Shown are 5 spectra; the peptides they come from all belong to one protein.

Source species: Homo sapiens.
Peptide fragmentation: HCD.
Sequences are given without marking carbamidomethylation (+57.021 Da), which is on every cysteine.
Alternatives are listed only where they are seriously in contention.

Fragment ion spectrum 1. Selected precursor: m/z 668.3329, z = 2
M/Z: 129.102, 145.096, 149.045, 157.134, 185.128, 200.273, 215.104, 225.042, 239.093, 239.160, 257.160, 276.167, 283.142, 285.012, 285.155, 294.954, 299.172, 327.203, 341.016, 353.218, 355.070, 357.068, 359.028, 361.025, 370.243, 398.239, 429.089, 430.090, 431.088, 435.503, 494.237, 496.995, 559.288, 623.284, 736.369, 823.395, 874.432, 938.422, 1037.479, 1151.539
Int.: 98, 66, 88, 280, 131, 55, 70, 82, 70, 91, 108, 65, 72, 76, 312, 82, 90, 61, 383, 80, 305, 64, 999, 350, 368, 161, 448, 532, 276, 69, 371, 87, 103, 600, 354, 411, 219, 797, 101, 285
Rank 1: LAGGVDSLEAM(+15.99)TR (prob. 99%)
Annotated peaks:
m/z 157.134: a2
m/z 185.128: b2
m/z 276.167: y2
m/z 285.155: int AGGV
m/z 299.172: b4
m/z 370.243: a5
m/z 398.239: b5
m/z 494.237: y4
m/z 623.284: y5
m/z 736.369: y6
m/z 823.395: y7
m/z 938.422: y8
m/z 1037.479: y9
m/z 1151.539: y11

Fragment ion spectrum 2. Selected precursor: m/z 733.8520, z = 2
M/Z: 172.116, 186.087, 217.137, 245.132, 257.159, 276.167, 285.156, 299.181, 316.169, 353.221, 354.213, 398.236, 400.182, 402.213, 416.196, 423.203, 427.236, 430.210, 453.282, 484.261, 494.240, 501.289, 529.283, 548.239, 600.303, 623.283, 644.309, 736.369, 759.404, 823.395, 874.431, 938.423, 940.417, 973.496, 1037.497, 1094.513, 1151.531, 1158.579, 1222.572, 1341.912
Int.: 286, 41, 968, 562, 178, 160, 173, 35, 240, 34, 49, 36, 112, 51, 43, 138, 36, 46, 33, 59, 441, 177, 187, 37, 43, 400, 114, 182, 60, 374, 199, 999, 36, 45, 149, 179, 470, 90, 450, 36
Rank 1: MLAGGVDSLEAM(+15.99)TR (prob. 99%)
Annotated peaks:
m/z 186.087: int AGG
m/z 217.137: a2
m/z 245.132: b2
m/z 276.167: y2
m/z 285.156: int AGGV
m/z 316.169: b3
m/z 423.203: y3
m/z 430.210: b5
m/z 494.240: y4
m/z 501.289: a6
m/z 529.283: b6
m/z 623.283: y5
m/z 644.309: b7
m/z 736.369: y6
m/z 759.404: y7-CH4SO
m/z 823.395: y7
m/z 874.431: y8-CH4SO
m/z 938.423: y8
m/z 973.496: y9-CH4SO
m/z 1037.497: y9
m/z 1094.513: y10
m/z 1151.531: y11
m/z 1158.579: y12-CH4SO
m/z 1222.572: y12

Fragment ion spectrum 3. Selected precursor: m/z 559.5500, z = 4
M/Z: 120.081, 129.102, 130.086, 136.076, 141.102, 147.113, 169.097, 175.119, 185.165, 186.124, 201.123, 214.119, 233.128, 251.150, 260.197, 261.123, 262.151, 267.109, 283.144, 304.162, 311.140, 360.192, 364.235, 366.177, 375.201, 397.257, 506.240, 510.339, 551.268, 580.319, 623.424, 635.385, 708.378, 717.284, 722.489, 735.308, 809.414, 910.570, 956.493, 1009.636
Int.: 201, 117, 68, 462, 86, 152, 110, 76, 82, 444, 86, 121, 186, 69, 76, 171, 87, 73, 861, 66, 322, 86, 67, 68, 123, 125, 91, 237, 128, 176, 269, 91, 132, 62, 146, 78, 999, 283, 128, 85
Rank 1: NVEHVGDQSPYVTSVILHIK (prob. 99%)
Annotated peaks:
m/z 129.102: y1-H2O
m/z 130.086: y1-NH3
m/z 136.076: imm(Y)
m/z 147.113: y1
m/z 186.124: a2
m/z 214.119: b2
m/z 260.197: y2
m/z 360.192: int PYV
m/z 364.235: int ILH
m/z 366.177: int VEH
m/z 397.257: y3
m/z 510.339: y4
m/z 623.424: y5
m/z 635.385: y11²⁺
m/z 722.489: y6
m/z 910.570: y8
m/z 1009.636: y9

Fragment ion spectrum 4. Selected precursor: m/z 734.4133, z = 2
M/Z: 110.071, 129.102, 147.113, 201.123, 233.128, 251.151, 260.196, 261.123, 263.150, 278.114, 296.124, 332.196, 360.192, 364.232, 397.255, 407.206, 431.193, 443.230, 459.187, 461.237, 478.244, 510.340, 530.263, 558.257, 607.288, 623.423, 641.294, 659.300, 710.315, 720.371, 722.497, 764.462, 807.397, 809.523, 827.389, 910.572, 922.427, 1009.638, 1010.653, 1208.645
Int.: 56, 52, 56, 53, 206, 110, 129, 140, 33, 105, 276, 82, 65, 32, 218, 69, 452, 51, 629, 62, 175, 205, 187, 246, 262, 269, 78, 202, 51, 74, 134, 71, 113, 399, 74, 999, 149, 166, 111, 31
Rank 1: (-17.03)-QSPYVTSVILHIK (prob. 99%)
Annotated peaks:
m/z 110.071: imm(H)
m/z 129.102: y1-H2O
m/z 147.113: y1
m/z 201.123: int VT
m/z 233.128: int PY-CO
m/z 251.151: int LH
m/z 260.196: y2
m/z 261.123: int PY
m/z 278.114: b3-H2O
m/z 296.124: b3
m/z 360.192: int PYV
m/z 364.232: int ILH
m/z 397.255: y3
m/z 431.193: a4
m/z 459.187: b4
m/z 461.237: int PYVT
m/z 510.340: y4
m/z 530.263: a5
m/z 558.257: b5
m/z 623.423: y5
m/z 641.294: b6-H2O
m/z 659.300: b6
m/z 722.497: y6
m/z 809.523: y7
m/z 827.389: b8-H2O
m/z 910.572: y8
m/z 1009.638: y9

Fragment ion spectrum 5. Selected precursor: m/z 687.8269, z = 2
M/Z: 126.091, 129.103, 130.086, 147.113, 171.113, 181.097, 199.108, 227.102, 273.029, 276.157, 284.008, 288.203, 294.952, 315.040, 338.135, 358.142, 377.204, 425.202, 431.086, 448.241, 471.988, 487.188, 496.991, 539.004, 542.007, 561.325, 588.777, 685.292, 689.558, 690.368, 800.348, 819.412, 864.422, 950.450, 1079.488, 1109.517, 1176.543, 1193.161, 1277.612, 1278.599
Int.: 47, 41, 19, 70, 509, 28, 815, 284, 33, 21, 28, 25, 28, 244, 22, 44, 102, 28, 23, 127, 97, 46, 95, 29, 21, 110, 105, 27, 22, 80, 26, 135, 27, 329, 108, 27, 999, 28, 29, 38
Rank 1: PTPEMEELATEK (prob. 99%)
Annotated peaks:
m/z 129.103: y1-H2O
m/z 130.086: y1-NH3
m/z 147.113: y1
m/z 171.113: a2
m/z 181.097: b2-H2O
m/z 199.108: b2
m/z 227.102: int PE
m/z 276.157: y2
m/z 358.142: int PEM
m/z 377.204: y3
m/z 425.202: b4
m/z 448.241: y4
m/z 487.188: int PEME
m/z 561.325: y5
m/z 588.777: y10²⁺
m/z 685.292: b6
m/z 690.368: y6
m/z 819.412: y7
m/z 950.450: y8
m/z 1079.488: y9
m/z 1176.543: y10

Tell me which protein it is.
Vacuolar protein sorting-associated protein 53 homolog (VPS53, Q5VIR6).

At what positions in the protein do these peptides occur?
MLAGGVDSLEAMTR (154-167), LAGGVDSLEAMTR (155-167), PTPEMEELATEK (390-401), NVEHVGDQSPYVTSVILHIK (627-646), QSPYVTSVILHIK (634-646).

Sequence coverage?
Residue count: 46 covered of 832 total (6%).